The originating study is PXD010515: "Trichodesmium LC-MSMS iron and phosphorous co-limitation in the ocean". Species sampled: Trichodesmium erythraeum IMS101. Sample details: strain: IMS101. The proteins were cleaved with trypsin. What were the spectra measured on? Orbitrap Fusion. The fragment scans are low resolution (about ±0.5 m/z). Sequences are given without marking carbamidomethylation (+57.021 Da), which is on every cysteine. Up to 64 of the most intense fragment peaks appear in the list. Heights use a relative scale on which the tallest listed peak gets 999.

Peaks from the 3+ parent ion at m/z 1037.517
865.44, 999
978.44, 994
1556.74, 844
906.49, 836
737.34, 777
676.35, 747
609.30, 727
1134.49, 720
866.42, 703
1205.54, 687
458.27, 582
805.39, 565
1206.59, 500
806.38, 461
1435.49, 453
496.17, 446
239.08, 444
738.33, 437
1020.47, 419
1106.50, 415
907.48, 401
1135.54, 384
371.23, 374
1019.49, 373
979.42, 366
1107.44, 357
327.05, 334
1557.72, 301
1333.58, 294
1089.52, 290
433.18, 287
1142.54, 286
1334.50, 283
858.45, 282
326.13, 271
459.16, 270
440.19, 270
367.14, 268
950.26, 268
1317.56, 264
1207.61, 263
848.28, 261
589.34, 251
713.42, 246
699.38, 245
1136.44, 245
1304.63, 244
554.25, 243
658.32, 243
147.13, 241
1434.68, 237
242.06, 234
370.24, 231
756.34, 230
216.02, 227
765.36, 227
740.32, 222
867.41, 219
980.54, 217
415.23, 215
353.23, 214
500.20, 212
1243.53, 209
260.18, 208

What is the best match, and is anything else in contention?
THQELQQIQSQLNQTQADLTESNSQLK
ID confidence: 99%

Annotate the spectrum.
b7 at 865.44, b8 at 978.44, y8 at 906.49, b6 at 737.34, y6 at 676.35, b5 at 609.30, y10 at 1134.49, b7 M+1 at 866.42, y11 at 1205.54, y4-NH3 at 458.27, y7 at 805.39, y11 M+1 at 1206.59, b4 at 496.17, b2 at 239.08, b6 M+1 at 738.33, b9 at 1106.50, y8 M+1 at 907.48, y10 M+1 at 1135.54, y3-NH3 at 371.23, y9 at 1019.49, b8 M+1 at 979.42, b9 M+1 at 1107.44, y12 at 1333.58, b9-NH3 at 1089.52, b7²⁺ at 433.18, y12 M+1 at 1334.50, b3 at 367.14, b7-NH3 at 848.28, y5 at 589.34, b11-NH3 at 1304.63, b9²⁺ at 554.25, y6-H2O at 658.32, y1 at 147.13, y13 or b12 at 1434.68, y2-H2O at 242.06, y3-H2O at 370.24, y2 at 260.18

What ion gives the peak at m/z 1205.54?
m/z 1205.54: y11, the last 11 residues (ADLTESNSQLK), charge 1+.

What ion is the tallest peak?
m/z 865.44 is due to b7, that is, the first 7 residues (THQELQQ), charge 1+.

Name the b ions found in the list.
b2, b3, b4, b5, b6, b7, b8 and b9.

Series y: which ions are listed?
y1, y2, y5, y6, y7, y8, y9, y10, y11 and y12.